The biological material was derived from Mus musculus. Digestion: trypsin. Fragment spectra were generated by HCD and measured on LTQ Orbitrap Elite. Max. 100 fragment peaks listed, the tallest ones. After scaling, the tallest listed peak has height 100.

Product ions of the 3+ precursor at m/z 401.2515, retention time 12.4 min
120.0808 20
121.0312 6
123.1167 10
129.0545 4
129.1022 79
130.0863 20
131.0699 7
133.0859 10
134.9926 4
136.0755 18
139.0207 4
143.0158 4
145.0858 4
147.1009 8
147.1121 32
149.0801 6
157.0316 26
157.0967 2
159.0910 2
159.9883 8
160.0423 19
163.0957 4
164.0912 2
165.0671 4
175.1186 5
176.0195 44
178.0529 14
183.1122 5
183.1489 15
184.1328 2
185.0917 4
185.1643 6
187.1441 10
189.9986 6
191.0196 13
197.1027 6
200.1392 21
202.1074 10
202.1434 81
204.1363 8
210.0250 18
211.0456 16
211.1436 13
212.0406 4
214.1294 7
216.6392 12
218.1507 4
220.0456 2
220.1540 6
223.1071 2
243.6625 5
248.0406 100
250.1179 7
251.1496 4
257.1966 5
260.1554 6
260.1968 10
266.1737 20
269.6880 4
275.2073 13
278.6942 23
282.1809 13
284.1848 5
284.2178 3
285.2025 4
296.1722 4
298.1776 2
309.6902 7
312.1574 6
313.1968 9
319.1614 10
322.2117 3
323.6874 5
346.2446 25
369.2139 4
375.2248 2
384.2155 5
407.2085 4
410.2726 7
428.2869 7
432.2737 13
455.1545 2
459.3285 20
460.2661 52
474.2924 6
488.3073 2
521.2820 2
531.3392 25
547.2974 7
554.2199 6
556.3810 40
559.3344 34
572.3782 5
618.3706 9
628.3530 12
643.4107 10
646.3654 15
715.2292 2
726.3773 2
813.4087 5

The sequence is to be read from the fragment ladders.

Converting the precursor at m/z 401.2515 (3+) to neutral mass gives 1200.733 Da.

For the y series, read from the C-terminus and start from water plus a proton (19.018):
y1 147.1121: +128.0943 = K
y2 275.2073: +128.0952 = K
y3 346.2446: +71.0373 = A
y4 459.3285: +113.0839 = L/I
y5 556.3810: +97.0525 = P
y6 643.4107: +87.0297 = S
MH+ - last y ion: 558.33 = an unassigned stretch

Start at 1.007 (a proton) and follow the b series from the N-terminus:
b2 214.1294: +213.1221 = a mass that would fit G + R, or N + V
b3 313.1968: +99.0674 = V
b4 460.2661: +147.0693 = F
b5 559.3344: +99.0683 = V
b6 646.3654: +87.0310 = S

These steps get as far as {213.1221}VFVSPLAKK, leaving the gaps open. Mass does not tell L from I, so L stands for either.

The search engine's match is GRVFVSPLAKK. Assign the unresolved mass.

213.1221 = GR (calculated 213.123)
The whole peptide comes to 1200.734 Da, against 1200.733 measured.

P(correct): 0.99
Peak assignments:
m/z 147.1121: y(1) +K
m/z 275.2073: y(2) +K
m/z 346.2446: y(3) +A
m/z 459.3285: y(4) +L
m/z 556.3810: y(5) +P
m/z 278.6942: y(5) 2+
m/z 643.4107: y(6) +S
m/z 322.2117: y(6) 2+
m/z 214.1294: b(2) +GR
m/z 313.1968: b(3) +V
m/z 460.2661: b(4) +F
m/z 559.3344: b(5) +V
m/z 646.3654: b(6) +S
m/z 323.6874: b(6) 2+
m/z 129.1022: y(1)-H2O
m/z 130.0863: y(1)-NH3
m/z 257.1966: y(2)-H2O
m/z 197.1027: b(2)-NH3
m/z 296.1722: b(3)-NH3
m/z 628.3530: b(6)-H2O
m/z 285.2025: a(3)
m/z 432.2737: a(4)
m/z 531.3392: a(5)
m/z 618.3706: a(6)
m/z 282.1809: int(PLA)
m/z 298.1776: int(SPL)
m/z 369.2139: int(SPLA)
m/z 410.2726: int(PLAK)
m/z 120.0808: F immonium